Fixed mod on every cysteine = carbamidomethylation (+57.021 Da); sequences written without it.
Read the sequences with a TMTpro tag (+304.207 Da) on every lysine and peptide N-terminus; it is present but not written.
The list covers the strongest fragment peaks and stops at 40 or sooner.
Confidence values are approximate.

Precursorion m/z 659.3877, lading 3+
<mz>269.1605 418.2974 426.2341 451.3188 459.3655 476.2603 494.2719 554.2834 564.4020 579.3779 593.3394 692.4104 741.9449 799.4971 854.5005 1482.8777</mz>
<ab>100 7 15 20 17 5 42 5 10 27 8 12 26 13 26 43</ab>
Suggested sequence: LLERLPEVEVPQHL
ID confidence: highly likely
Formula: C84[13C]7H151N21[15N]2O25; Mass error: -0.7 ppm; Bond coverage: 4 of 13; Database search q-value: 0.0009; From protein: Nucleobindin-1 (NUCB1, Q02818); Residues the ladder does not order: L2-E9, P11-Q12, H13-L14
Ions assigned: y2 269.1605, b1 418.2974, y4-18 476.2603, y4 494.2719, PEVEV internal 554.2834, y5 593.3394, b9^2 692.4104, b10^2 741.9449, b4-17 799.4971, b12^2 854.5005, b10 1482.8777

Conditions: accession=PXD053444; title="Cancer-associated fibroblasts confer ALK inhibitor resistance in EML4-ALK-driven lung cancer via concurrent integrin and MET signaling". Source species: Homo sapiens. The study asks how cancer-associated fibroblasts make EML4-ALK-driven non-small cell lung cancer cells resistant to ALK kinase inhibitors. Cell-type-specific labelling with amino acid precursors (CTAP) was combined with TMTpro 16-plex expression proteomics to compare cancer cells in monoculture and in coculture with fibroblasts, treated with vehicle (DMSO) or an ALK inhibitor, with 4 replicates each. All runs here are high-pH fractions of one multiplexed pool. Urea lysis, reduction/alkylation, Lys-C digestion, TMTpro 16-plex labelling, pooling, high-pH reversed-phase fractionation into 24 concatenated fractions; nanoLC C18 120-min gradient, Q Exactive HF-X, top-20 DDA. Sample details: run type: fraction series; extract: whole proteome (no phospho-enrichment); tmt channels: vehicle (DMSO) or ALK inhibitor (AL1), monoculture or coculture with fibroblasts, 4 replicates each; fraction: 15.